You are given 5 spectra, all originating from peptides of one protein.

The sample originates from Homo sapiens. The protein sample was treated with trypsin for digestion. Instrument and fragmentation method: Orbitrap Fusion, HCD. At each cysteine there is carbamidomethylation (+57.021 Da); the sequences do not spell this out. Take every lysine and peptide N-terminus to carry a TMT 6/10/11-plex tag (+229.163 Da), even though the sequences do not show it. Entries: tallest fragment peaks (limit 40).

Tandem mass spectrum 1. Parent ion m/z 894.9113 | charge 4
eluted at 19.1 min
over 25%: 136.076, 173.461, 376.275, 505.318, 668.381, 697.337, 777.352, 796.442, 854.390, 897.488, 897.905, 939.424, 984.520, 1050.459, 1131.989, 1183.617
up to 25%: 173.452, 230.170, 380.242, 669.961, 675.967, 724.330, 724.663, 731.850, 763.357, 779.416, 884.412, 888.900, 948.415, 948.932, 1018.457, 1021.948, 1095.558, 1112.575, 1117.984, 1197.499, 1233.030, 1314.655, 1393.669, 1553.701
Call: GKDTCEEDCPGSTM[Oxidation]GYMAQSTQYEK (99%)
Ion assignments: {"136.076": "imm. Y", "230.170": "whole tag", "376.275": "y1", "380.242": "b3^2+", "505.318": "y2", "668.381": "y3", "697.337": "b8^2+", "777.352": "b9^2+", "779.416": "y4-NH3", "796.442": "y4", "854.390": "b11^2+", "888.900": "b12-H2O^2+", "897.488": "y5", "897.905": "b12^2+", "939.424": "b13-H2O^2+", "984.520": "y6", "1021.948": "b14^2+", "1050.459": "b15^2+", "1095.558": "y7-NH3", "1112.575": "y7", "1131.989": "b16^2+", "1183.617": "y8", "1197.499": "b17^2+", "1233.030": "b18^2+", "1314.655": "y9", "1393.669": "b8", "1553.701": "b9"}

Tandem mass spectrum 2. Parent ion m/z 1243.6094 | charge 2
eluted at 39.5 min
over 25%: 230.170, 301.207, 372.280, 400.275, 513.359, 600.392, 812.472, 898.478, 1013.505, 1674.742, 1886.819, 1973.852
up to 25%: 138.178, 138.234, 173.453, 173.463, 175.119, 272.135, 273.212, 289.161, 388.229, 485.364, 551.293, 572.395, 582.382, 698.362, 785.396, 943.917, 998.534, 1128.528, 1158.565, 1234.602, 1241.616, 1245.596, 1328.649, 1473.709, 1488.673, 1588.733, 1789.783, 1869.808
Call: AVISPDGECSIDDLSFYVNR (99%)
Ion assignments: {"175.119": "y1", "230.170": "whole tag", "272.135": "y2-NH3", "273.212": "a1", "289.161": "y2", "301.207": "b1", "372.280": "a2", "388.229": "y3", "400.275": "b2", "485.364": "a3", "513.359": "b3", "551.293": "y4", "572.395": "a4", "582.382": "b4-H2O", "600.392": "b4", "698.362": "y5", "785.396": "y6", "812.472": "b6", "898.478": "y7", "943.917": "y16^2+", "998.534": "b8", "1013.505": "y8", "1128.528": "y9", "1158.565": "b9", "1234.602": "prec-H2O^2+", "1241.616": "y10", "1245.596": "b10", "1328.649": "y11", "1473.709": "b12", "1488.673": "y12", "1588.733": "b13", "1674.742": "y14", "1789.783": "y15", "1869.808": "y16-NH3", "1886.819": "y16", "1973.852": "y17"}

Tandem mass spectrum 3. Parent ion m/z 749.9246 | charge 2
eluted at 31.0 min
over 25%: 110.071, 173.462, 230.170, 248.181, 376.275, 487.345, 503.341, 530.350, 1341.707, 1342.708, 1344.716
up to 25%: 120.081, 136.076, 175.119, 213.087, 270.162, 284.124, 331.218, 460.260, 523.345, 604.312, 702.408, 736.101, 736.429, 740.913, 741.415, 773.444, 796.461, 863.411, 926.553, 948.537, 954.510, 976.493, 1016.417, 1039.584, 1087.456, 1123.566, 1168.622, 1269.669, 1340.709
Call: TEGSVCLFK (99%)
Ion assignments: {"120.081": "imm. F", "230.170": "whole tag", "331.218": "b1", "376.275": "y1", "460.260": "b2", "523.345": "y2", "604.312": "b4", "740.913": "prec-H2O^2+", "741.415": "prec-NH3^2+", "796.461": "y4", "863.411": "b6", "976.493": "b7", "1039.584": "y7", "1123.566": "b8", "1168.622": "y8"}

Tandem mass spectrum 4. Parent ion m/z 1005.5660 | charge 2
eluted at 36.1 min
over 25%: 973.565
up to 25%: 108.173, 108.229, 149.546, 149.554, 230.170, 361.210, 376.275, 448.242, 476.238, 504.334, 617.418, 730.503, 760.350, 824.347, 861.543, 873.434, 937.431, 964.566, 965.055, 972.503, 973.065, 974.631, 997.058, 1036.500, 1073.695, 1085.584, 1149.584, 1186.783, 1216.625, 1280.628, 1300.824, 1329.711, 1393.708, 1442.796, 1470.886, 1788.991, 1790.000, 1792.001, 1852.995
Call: MDM[Oxidation]SNIVLMLIQK (99%)
Ion assignments: {"230.170": "whole tag", "361.210": "b1", "376.275": "y1", "448.242": "a2", "476.238": "b2", "504.334": "y2", "617.418": "y3", "730.503": "y4", "760.350": "b5-CH4SO", "824.347": "b5", "861.543": "y5", "873.434": "b6-CH4SO", "937.431": "b6", "972.503": "b7-CH4SO", "973.565": "prec-CH4SO^2+", "974.631": "y6", "997.058": "prec-NH3^2+", "1036.500": "b7", "1073.695": "y7", "1085.584": "b8-CH4SO", "1149.584": "b8", "1186.783": "y8", "1216.625": "b9-CH4SO", "1280.628": "b9", "1300.824": "y9", "1329.711": "b10-CH4SO", "1393.708": "b10", "1442.796": "b11-CH4SO", "1470.886": "y11-CH4SO"}

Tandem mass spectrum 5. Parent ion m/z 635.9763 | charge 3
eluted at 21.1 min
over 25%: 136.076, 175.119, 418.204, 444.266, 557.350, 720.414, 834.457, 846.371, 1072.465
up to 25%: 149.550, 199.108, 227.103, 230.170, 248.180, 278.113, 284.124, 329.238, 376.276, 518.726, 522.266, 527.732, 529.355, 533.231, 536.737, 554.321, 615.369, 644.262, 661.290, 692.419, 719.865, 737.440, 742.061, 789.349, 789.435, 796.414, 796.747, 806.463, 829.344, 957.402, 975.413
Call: VDLYNPEGQQDQDR (99%)
Ion assignments: {"136.076": "imm. Y", "175.119": "y1", "199.108": "internal PE-CO", "227.103": "internal PE", "230.170": "whole tag", "278.113": "internal YN", "284.124": "internal PEG", "329.238": "b1", "418.204": "y3", "444.266": "b2", "527.732": "y9-H2O^2+", "529.355": "a3", "533.231": "y4", "536.737": "y9^2+", "557.350": "b3", "644.262": "y5-NH3", "661.290": "y5", "692.419": "a4", "720.414": "b4", "789.349": "y6", "806.463": "a5", "829.344": "y7-NH3", "834.457": "b5", "846.371": "y7", "957.402": "y8-H2O", "975.413": "y8", "1072.465": "y9"}

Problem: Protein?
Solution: A-kinase anchor protein 4 (AKAP4, Q5JQC9).

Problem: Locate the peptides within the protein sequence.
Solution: VDLYNPEGQQDQDR (26-39), TEGSVCLFK (93-101), AVISPDGECSIDDLSFYVNR (204-223), GKDTCEEDCPGSTMGYMAQSTQYEK (562-586), MDMSNIVLMLIQK (624-636).

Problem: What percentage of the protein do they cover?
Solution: 81 of the 854 residues, or 9%.